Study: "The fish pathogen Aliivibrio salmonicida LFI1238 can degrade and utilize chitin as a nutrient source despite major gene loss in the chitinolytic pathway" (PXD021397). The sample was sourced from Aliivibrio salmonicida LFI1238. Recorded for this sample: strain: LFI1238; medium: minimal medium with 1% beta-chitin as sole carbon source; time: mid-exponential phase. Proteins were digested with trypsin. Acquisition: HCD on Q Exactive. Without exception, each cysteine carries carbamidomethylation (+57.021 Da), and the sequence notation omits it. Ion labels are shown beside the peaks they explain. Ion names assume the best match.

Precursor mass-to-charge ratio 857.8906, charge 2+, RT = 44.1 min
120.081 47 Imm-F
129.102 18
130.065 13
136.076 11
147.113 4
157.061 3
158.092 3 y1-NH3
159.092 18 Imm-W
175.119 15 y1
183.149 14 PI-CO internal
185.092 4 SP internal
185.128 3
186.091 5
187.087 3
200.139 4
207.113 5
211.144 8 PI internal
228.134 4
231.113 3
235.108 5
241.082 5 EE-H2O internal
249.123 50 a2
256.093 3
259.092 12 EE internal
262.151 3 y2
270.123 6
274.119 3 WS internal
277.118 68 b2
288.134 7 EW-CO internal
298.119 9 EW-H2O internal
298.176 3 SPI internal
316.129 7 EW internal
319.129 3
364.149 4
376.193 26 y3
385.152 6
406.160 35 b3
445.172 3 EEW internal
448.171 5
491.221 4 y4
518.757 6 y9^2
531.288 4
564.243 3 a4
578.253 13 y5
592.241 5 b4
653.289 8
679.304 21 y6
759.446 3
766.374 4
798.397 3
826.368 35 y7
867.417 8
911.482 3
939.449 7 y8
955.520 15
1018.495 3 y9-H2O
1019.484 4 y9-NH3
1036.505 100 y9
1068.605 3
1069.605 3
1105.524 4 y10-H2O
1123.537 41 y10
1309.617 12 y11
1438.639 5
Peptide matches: {"FEEWSPIFTSDNSR": 0.99}
Chemical formula: C77H107N19O26
Calculated mass: 1713.7635 Da
Explained intensity: 78%
Bonds covered: 12 of 13
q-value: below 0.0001
Source protein: UPF0246 protein VSAL_I2547 (VSAL_I2547, B6EKX9)
Protein's organism: Aliivibrio salmonicida
Precursor neutral mass: 1713.767 Da